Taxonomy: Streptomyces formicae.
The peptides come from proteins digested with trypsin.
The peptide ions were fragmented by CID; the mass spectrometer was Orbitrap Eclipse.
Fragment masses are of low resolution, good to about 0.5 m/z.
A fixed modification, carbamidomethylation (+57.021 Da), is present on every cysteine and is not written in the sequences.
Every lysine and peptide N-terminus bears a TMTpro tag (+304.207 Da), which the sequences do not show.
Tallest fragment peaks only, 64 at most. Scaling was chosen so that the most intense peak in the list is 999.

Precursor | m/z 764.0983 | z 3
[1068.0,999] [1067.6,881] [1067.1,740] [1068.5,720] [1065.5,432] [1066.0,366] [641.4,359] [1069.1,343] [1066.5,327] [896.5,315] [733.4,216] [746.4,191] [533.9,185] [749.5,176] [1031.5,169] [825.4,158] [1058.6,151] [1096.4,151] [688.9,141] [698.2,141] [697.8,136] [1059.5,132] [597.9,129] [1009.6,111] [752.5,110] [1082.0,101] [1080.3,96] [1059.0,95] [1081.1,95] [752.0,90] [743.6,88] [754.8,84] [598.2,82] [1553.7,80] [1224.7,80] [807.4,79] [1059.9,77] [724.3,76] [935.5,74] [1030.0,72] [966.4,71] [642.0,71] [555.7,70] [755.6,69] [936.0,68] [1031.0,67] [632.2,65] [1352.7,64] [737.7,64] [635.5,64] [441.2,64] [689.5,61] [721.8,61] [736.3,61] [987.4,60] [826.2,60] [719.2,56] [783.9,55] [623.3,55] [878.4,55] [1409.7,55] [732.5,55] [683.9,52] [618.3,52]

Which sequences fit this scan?
KGSGQQSIATTMAFVR
Match probability: 99%

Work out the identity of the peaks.
623.3 is y5 | 724.3 is y6 | 825.4 is y7 | 896.5 is y8 | 1009.6 is y9 | 1096.4 is y10 | 1224.7 is y11 | 1352.7 is y12 | 1409.7 is y13 | 1553.7 is y15 | 737.7 is b1 | 441.2 is b3(2+) | 533.9 is b5(2+) | 597.9 is b6(2+) | 641.4 is b7(2+) | 698.2 is b8(2+) | 733.4 is b9(2+) | 783.9 is b10(2+) | 935.5 is b13(2+) | 1058.6 is b15(2+) | 807.4 is y7-H2O | 878.4 is y8-H2O | 688.9 is b8-H2O(2+)

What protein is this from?
Pyruvate dehydrogenase E1 component (aceE, A0ABY3WYQ4), residues 502 to 517 (shared; other genes: 1).

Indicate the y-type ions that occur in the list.
y5, y6, y7, y8, y9, y10, y11, y12, y13 and y15.